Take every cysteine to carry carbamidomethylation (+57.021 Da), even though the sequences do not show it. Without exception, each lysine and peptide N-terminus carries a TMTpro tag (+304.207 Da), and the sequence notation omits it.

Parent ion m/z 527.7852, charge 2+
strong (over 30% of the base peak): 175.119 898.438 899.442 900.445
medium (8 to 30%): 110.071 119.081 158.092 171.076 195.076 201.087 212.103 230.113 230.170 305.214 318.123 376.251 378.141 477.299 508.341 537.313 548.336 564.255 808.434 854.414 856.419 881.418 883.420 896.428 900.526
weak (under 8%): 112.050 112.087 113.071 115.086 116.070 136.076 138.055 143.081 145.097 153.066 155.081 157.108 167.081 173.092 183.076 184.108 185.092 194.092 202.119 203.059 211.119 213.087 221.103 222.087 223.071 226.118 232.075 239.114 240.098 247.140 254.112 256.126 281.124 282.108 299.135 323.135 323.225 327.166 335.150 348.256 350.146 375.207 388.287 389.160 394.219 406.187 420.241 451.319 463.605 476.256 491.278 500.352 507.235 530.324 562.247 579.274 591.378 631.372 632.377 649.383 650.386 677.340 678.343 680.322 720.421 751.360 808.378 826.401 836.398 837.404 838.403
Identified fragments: 175.119 is y1, 335.150 is y2, 406.187 is y3, 507.235 is y4, 376.251 is b1, 477.299 is b2, 548.336 is b3, 649.383 is b4, 720.421 is b5, 157.108 is y1-H2O, 158.092 is y1-NH3, 318.123 is y2-NH3, 389.160 is y3-NH3, 281.124 is y5-NH3++, 530.324 is b3-H2O, 631.372 is b4-H2O, 348.256 is a1, 112.087 is R-NH3 immonium, 305.214 is tag ion
Putative peptide: ATATACR (prob. 99%)
Modifications: only the fixed ones
Chemical formula: C36[13C]7H76N12[15N]2O14S
Theoretical neutral mass: 1053.5562 Da
Precursor error: -0.3 ppm
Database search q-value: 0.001
Protein match: Basement membrane-specific heparan sulfate proteoglycan core protein (Hspg2, Q05793)
Precursor neutral mass: 1053.556 Da
Residues the ladder does not order: none

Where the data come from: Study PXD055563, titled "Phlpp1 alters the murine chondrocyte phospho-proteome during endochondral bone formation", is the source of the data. The sample material stems from Mus musculus. Sample conditions: material: chondrocytes; extract: total protein (unenriched); fraction: 08. The protein sample was treated with trypsin for digestion. MS used: Orbitrap Fusion Lumos.